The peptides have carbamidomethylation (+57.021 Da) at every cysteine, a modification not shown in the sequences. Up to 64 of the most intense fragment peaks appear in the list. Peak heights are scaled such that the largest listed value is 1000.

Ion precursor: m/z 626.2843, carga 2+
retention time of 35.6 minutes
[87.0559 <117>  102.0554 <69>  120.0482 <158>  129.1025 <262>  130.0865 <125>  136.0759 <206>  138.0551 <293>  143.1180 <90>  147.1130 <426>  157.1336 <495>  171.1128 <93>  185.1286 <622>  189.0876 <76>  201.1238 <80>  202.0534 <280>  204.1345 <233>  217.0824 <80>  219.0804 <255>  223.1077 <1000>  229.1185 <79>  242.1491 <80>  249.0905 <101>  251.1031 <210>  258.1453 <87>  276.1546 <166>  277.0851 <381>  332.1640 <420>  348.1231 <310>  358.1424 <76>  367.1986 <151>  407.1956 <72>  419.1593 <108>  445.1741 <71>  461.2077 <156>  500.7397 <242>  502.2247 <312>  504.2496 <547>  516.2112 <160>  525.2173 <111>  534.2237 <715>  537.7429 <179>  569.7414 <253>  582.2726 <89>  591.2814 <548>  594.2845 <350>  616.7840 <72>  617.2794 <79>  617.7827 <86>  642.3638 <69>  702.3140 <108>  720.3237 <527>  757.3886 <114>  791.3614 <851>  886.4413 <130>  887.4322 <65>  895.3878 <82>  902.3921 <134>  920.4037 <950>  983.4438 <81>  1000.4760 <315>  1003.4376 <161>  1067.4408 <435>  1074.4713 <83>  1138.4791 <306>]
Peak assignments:
y8	920.4037
y7	791.3614
y9^2+	534.2237
b2	185.1286
y5	591.2814
y4	504.2496
y6	720.3237
a2	157.1336
y9	1067.4408
y1	147.1130
b3	332.1640
internal-M(ox)E	277.0851
prec-64^2+	594.2845
y9-64^2+	502.2247
internal-AM(ox)E	348.1231
y10	1138.4791
y1-18	129.1025
internal-AM(ox)	219.0804
y10^2+	569.7414
y10-64^2+	537.7429
y2	276.1546
y9-64	1003.4376
b4	461.2077
y8-18	902.3921
y1-17	130.0865
y9-18^2+	525.2173
y6-18	702.3140
internal-AM(ox)EA	419.1593
internal-M(ox)E-28	249.0905
y2-18	258.1453
prec-18^2+ 13C	617.7827
y10-64	1074.4713
internal-ES	217.0824
prec-18^2+	617.2794
internal-ES-28	189.0876
internal-PME	358.1424
y3	407.1956
internal-ESPM	445.1741
Imm-E	102.0554
Putative peptide: IAM(ox)EAESPMEK, 99%
Formula: C51H86N12O20S2
Matched intensity: 71%
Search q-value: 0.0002
Protein match: Uncharacterized protein (WBGene00104946, A0A8R1YFW3)
Location: 3170-3180
Taxon: Pristionchus pacificus
Precursor neutral mass: 1250.554 Da

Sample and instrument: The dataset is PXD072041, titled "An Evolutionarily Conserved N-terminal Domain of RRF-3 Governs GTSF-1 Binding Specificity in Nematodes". The study's record names Caenorhabditis briggsae and Pristionchus pacificus. Recorded for this sample: material: whole animals (gravid adults); genotype: wild type; treatment: IgG control (rabbit IgG); time: adult; extract: immunoprecipitation. The sample was digested using trypsin. Acquisition: HCD on Q Exactive Plus.